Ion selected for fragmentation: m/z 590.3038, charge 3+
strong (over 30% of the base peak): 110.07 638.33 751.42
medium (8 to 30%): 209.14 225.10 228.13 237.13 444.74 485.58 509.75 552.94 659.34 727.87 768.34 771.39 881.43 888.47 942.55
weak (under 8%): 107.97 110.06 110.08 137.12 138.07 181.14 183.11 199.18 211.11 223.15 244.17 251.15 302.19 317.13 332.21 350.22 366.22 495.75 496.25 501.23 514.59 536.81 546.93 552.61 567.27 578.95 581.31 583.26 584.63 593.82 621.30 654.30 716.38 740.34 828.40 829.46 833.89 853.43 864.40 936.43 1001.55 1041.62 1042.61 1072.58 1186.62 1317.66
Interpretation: LNSHMNALHLGSQANR(+6.02) [99%]
PTMs: a heavy SILAC label on R16
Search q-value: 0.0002
From protein: Glucose-6-phosphate 1-dehydrogenase (G6PD, P11413)
Position in protein: 121-136
Taxon: Homo sapiens
Observed mass: 1767.890 Da
Order not fixed by the main ion series: S12-Q13, A14-N15
Marked peaks:
| m/z | ion |
|---|---|
| 110.07 | immonium H |
| 638.33 | y6 |
| 751.42 | y7 |
| 444.74 | y8^2+ |
| 888.47 | y8 |
| 659.34 | y12^2+ |
| 881.43 | b8 |
| 768.34 | b7 |
| 509.75 | b9^2+ |
| 228.13 | b2 |
| 225.10 | internal SH |
| 727.87 | y13^2+ |
| 771.39 | y14^2+ |
| 552.94 | y15^3+ M+1 |
| 485.58 | y13^3+ |
| 581.31 | y5 |
| 514.59 | y14^3+ |
| 181.14 | y1 |
| 584.63 | precursor-NH3^3+ |
| 251.15 | internal LH |
| 864.40 | b8-NH3 |
| 223.15 | internal LH-CO |
| 366.22 | y3 |
| 593.82 | y11^2+ |
| 552.61 | y15^3+ |
| 501.23 | b9-NH3^2+ |
| 1001.55 | y9 |
| 317.13 | internal MNA |
| 621.30 | y6-NH3 |
| 536.81 | y10^2+ |
| 211.11 | b2-NH3 |
| 853.43 | a8 |
| 1072.58 | y10 |
| 828.40 | y15^2+ |
| 583.26 | b5 |

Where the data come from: The sample was obtained from Homo sapiens. Protease for the digest: trypsin. Spectra were recorded on Q Exactive using HCD fragmentation.